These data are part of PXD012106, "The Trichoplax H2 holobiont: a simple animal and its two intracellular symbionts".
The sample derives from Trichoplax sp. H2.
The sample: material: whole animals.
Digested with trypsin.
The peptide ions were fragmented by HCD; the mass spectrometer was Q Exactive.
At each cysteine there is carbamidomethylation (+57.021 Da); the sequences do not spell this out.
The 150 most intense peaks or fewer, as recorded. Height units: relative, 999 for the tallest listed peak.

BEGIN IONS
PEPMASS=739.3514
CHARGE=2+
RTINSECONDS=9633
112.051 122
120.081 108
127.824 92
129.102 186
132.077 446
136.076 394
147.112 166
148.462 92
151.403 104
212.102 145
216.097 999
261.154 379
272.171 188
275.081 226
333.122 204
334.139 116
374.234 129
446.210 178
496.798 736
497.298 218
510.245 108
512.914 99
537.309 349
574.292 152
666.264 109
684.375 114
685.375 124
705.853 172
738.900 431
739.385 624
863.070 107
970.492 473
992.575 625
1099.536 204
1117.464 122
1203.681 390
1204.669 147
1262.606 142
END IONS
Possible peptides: {"TNYESAQFYLNK": "99%"}
Mods: none
Molecular formula: C67H96N16O22
Precursor mass error: -0.2 ppm
Matched intensity: 39%
Cleavages seen: 9 of 11
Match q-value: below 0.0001
Protein match: C-CAP/cofactor C-like domain-containing protein (TRIADDRAFT_63338, B3S128)
Protein positions: 129-140
What each peak is: imm(F) at 120.081; y1-H2O at 129.102; imm(Y) at 136.076; y1 at 147.112; b2 at 216.097; y2 at 261.154; y3 at 374.234; y4 at 537.309; b6 at 666.264; y5 at 684.375; y8 at 970.492; y9 at 1099.536; y10 at 1262.606